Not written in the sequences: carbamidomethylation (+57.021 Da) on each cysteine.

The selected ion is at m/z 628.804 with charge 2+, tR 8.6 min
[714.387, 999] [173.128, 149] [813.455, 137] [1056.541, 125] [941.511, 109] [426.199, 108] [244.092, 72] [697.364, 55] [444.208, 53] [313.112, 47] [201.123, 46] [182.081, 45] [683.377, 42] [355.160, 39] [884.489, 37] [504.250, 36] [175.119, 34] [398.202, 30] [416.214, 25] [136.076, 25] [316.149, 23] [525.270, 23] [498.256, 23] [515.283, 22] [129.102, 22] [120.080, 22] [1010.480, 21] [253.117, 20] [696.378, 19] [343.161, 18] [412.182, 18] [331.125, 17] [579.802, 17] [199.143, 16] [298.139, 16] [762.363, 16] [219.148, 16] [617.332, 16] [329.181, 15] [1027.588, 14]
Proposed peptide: KLMM(+15.99)NQLEAY
Confidence: 45%
Lower-ranked matches: KLM(+15.99)MNQLEAY (prob. 40%)
Too few site-determining ions to place the modification firmly.
Measured neutral mass: 1255.593 Da
Fragment annotation for the first candidate: y1 = 182.081 | y2 = 253.117 | b6 = 762.363 | Imm-Y = 136.076

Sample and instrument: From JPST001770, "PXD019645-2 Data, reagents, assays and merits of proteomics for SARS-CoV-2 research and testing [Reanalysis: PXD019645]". For digestion, trypsin was used. Spectrometer: Orbitrap Fusion Lumos.